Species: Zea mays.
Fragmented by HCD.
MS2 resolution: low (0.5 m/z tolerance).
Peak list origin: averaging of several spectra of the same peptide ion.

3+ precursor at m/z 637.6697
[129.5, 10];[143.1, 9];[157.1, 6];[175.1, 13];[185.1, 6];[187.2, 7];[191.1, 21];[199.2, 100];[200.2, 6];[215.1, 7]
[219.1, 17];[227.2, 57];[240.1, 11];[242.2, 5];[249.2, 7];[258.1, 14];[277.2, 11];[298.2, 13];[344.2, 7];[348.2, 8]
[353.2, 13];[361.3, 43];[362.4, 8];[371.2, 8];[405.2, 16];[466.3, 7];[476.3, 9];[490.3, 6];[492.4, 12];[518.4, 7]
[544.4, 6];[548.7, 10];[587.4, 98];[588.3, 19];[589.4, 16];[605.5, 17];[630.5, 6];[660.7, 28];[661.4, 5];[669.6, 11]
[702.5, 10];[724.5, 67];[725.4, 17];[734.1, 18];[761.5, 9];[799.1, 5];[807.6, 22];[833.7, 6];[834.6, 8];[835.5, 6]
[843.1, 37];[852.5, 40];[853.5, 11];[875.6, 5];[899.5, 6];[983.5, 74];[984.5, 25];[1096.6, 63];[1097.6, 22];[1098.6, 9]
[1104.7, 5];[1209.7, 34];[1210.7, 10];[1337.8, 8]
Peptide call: LLAFEQLLMQHPEWR
P(correct): 99%
Modified residues: none
Monoisotopic mass: 1909.9873 Da
Matched intensity: 73%
Cleavages seen: 14 of 14
Order not fixed by the main ion series: none
Peak annotations: 175.1: y1, 199.2: a2, 227.2: b2, 298.2: b3, 344.2: y2-17, 361.3: y2, 362.4: y2 iso1, 490.3: y3, 492.4: y7^2, 548.7: y8^2, 587.4: y4, 588.3: y4 iso1, 605.5: y9^2, 669.6: y10^2, 702.5: b6, 724.5: y5, 725.4: y5 iso1, 734.1: y11^2, 807.6: y12^2, 843.1: y13^2, 852.5: y6, 853.5: y6 iso1, 899.5: y14^2, 983.5: y7, 984.5: y7 iso1, 1096.6: y8, 1097.6: y8 iso1, 1209.7: y9, 1210.7: y9 iso1, 1337.8: y10